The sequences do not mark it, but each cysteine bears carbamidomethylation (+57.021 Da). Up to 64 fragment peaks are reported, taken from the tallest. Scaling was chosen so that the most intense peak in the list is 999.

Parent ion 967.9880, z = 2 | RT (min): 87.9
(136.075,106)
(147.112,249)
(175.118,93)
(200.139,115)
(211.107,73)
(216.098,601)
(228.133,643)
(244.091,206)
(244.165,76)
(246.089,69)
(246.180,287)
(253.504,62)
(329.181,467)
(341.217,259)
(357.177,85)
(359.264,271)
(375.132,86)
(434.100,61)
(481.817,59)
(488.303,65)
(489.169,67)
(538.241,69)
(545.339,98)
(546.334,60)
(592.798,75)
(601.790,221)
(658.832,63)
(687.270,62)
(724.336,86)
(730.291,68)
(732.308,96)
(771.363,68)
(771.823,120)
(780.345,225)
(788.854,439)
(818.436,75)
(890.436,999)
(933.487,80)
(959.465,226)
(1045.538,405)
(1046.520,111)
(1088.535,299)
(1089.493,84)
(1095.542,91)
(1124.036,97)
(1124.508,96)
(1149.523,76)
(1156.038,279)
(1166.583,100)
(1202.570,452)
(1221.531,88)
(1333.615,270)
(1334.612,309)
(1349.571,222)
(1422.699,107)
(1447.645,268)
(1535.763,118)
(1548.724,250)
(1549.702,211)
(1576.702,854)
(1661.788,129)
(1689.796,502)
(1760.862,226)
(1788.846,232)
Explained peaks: imm. Y (136.075); y1 (147.112); a2 (200.139); b2-NH3 (211.107); internal TN (216.098); b2 (228.133); internal NE (244.091); internal NM (246.089); y2 (246.180); b3 (341.217); internal NEL (357.177); y3 (359.264); internal MNE (375.132); y4 (488.303); b10++ (601.790); y11++ (658.832); internal PTNMNE (687.270); b12++ (724.336); b13-NH3++ (780.345); b13++ (788.854); b7 (890.436); precursor-NH3++ (959.465); y9 (1045.538); b9 (1088.535); b10 (1202.570); b11 (1333.615); b11 iso1 (1334.612); b12 (1447.645); b13 (1576.702); a14 (1661.788); b14 (1689.796); a15 (1760.862); b15 (1788.846)
Call: INLYDRDPTNMNELVK - secure, 99%
PTMs: none; Explained intensity: 72%; Bonds covered: 11 of 15; From protein: CAV3 (MEDL_66556, A0A8S3VEB4); Residues: 59-74; Organism: Mytilus edulis; Neutral mass: 1933.961 Da

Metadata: The sample material stems from Mytilus edulis. Conditions of this sample: material: digestive gland mitochondria; extract: phosphoprotein enrichment; treatment: hypoxia-reoxygenation (10 min anoxia, 15 min reoxygenation). The protein sample was treated with trypsin for digestion. The measurements were made on Q Exactive.